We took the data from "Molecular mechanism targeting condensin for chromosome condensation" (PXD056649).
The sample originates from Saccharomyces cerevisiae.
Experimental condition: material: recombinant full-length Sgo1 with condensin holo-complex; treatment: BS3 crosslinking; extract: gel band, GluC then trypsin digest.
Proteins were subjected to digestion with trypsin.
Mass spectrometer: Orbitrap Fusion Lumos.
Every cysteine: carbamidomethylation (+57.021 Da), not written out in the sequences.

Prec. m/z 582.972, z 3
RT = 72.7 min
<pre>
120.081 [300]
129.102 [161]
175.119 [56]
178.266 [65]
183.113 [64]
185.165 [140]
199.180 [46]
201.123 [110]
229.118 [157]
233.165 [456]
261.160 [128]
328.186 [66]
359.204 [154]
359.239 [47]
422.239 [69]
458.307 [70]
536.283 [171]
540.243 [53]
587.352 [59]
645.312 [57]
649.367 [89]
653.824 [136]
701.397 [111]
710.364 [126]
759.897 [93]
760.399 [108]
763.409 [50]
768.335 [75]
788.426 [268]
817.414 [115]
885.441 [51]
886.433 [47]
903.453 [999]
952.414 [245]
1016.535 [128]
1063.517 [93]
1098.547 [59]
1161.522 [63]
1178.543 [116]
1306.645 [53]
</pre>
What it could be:
  LDVLKDGENNINFQK - almost certain, 99%
PTMs: none | Monoisotopic mass: 1745.8948 Da | Bonds covered: 10 of 14 | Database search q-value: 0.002 | Source protein: Condensin complex subunit 2 (BRN1, P38170) | Location: 60-74 | Species: Saccharomyces cerevisiae | Neutral mass: 1745.894 Da | Peptide ends: one end was not made by the enzyme | Order taken from the database: G7-N9, F13-K15
Fragment assignments:
120.081	F immonium
129.102	y1-H2O+
201.123	a2+
229.118	b2+
328.186	b3+
422.239	y3+
536.283	y4+
645.312	y11-NH3++
649.367	y5+
653.824	y11++
710.364	y12++
759.897	y13++
760.399	y13++ 13C
763.409	y6+
817.414	y14++
1063.517	y9+
1098.547	b10+
1161.522	y10-NH3+
1178.543	y10+
1306.645	y11+